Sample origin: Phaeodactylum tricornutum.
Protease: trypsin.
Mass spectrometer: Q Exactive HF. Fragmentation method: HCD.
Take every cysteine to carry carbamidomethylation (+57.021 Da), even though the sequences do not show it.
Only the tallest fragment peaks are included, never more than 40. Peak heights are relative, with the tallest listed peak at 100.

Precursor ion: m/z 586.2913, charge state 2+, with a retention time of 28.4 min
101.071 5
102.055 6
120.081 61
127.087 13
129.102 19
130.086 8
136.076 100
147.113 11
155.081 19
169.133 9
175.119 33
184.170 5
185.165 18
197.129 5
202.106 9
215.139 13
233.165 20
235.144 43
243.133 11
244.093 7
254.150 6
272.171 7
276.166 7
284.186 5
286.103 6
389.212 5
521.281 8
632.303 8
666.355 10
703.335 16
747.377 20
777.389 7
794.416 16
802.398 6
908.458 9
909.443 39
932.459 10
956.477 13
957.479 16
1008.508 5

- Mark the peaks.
  175.12 y1 +R, 276.17 y2 +T, 666.36 y5 +NYL, 794.42 y6 +Q, 909.44 y7 +D, 1008.51 y8 +V, 777.39 y6-NH3, 235.14 a2, 197.13 internal LT-H2O, 215.14 internal LT, 244.09 internal DQ, 101.07 imm(Q), 136.08 imm(Y)

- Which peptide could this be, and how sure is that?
  YVDQNYLTR (very strong, 99%)

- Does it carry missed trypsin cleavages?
  None were missed.

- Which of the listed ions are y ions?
  y1, y2, y5, y6, y7 and y8.